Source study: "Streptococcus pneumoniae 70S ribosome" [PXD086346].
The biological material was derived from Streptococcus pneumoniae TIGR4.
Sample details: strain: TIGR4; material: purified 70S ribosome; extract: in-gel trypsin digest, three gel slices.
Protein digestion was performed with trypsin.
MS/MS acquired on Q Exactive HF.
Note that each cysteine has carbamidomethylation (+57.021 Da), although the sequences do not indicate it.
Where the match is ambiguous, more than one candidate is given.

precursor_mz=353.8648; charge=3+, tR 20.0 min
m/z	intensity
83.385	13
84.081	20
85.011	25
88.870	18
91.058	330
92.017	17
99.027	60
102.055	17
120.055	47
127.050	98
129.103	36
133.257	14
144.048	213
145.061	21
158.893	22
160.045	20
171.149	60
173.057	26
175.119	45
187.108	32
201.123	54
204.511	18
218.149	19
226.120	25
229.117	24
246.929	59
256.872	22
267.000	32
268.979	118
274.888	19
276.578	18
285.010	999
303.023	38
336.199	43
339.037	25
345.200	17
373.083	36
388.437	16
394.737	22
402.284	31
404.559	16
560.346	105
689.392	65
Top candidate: GDVVEGTVKR, 90%
Molecular formula: C44H78N14O16
Calculated monoisotopic mass: 1058.5720 Da
Precursor error: +0.5 ppm
Explained intensity: 14%
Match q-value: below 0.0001
Organism: Streptococcus pneumoniae
Residues whose order the peaks leave open: G1-D2, G6-T7, V8-K9
Annotated peaks:
- immonium K-17, 84.081
- immonium E, 102.055
- a2, 145.061
- b2, 173.057
- y1, 175.119
- y6-18^2+, 336.199
- y6^2+, 345.200
- y7^2+, 394.737
- y3, 402.284
- y5, 560.346
- y6, 689.392